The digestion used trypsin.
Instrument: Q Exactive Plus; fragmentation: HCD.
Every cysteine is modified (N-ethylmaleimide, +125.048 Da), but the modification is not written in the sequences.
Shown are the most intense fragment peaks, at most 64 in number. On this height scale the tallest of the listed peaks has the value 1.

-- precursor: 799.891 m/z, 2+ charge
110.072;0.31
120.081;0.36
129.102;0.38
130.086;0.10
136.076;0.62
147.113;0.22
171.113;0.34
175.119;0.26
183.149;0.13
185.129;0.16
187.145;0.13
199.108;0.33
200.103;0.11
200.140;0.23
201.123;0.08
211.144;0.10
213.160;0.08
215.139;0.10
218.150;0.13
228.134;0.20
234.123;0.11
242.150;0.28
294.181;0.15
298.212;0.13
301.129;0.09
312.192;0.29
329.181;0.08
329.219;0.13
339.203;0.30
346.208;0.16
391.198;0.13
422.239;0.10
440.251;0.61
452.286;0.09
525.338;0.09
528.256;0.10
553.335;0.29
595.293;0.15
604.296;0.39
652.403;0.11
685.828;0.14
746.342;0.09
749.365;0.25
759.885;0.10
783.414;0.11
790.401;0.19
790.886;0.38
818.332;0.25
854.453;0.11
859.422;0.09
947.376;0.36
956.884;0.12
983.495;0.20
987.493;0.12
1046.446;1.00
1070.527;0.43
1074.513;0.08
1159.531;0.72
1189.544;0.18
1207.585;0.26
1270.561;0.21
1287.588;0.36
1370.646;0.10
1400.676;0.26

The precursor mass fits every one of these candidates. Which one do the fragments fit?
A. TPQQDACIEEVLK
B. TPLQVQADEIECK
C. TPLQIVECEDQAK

(C)

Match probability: 0.99
Matched peaks: 147.113 = y1 | 218.150 = y2 | 346.208 = y3 | 818.332 = y6 | 947.376 = y7 | 1046.446 = y8 | 1159.531 = y9 | 1287.588 = y10 | 1400.676 = y11 | 749.365 = y12²⁺ | 199.108 = b2 | 312.192 = b3 | 440.251 = b4 | 553.335 = b5 | 652.403 = b6 | 129.102 = y1-H2O | 130.086 = y1-NH3 | 200.140 = y2-H2O | 201.123 = y2-NH3 | 329.181 = y3-NH3 | 1270.561 = y10-NH3 | 294.181 = b3-H2O | 422.239 = b4-H2O | 171.113 = a2 | 525.338 = a5 | 790.886 = precursor-H2O²⁺ | 183.149 = int(PL-CO) | 200.103 = int(QA) | 211.144 = int(PL) | 213.160 = int(IV) | 242.150 = int(LQ) | 339.203 = int(PLQ) | 452.286 = int(PLQI)